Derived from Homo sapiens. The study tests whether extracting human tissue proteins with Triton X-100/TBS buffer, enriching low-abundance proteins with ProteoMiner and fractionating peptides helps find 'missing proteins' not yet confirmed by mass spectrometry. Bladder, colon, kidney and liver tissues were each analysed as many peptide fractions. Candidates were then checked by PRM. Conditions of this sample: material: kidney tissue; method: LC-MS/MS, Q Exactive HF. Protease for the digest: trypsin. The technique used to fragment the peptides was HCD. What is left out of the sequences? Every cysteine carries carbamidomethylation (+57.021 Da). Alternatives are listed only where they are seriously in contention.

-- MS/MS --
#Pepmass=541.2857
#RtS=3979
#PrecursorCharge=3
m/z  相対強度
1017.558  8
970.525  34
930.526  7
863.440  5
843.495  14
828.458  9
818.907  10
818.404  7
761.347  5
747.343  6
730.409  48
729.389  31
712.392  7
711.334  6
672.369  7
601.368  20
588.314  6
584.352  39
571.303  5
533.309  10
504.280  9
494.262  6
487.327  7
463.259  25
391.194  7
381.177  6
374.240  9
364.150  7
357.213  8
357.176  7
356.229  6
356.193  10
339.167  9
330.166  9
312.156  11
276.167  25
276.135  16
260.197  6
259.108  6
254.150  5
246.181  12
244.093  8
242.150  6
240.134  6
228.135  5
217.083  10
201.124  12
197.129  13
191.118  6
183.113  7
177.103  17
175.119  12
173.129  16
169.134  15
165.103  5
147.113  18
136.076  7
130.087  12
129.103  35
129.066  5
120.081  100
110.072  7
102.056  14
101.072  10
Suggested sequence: ISEFQSSIENLQVK
Confidence: 0.99
Molecular formula: C71H116N18O25; Theoretical neutral mass: 1620.8359 Da; Mass error: -0.4 ppm; Intensity explained: 56%; Backbone bonds with an ion: 11 of 13; Protein match: Guanine nucleotide exchange factor VAV2 (VAV2, P52735); Position in protein: 386-399; Precursor neutral mass: 1620.835 Da
Peak annotations:
101.072 immonium Q
102.056 immonium E
120.081 immonium F
129.103 y1-H2O
130.087 y1-NH3
147.113 y1
173.129 a2
183.113 b2-H2O
201.124 b2
217.083 internal-SE
228.135 internal-NL
242.150 internal-LQ
244.093 internal-EN
246.181 y2
276.135 internal-FQ
312.156 b3-H2O
330.166 b3
339.167 internal-IEN-H2O
356.193 internal-NLQ
356.229 y3-H2O
357.176 internal-IEN
357.213 y3-NH3
364.150 internal-SEF
374.240 y3
487.327 y4
601.368 y5
730.409 y6
761.347 b7-H2O
843.495 y7
930.526 y8
1017.558 y9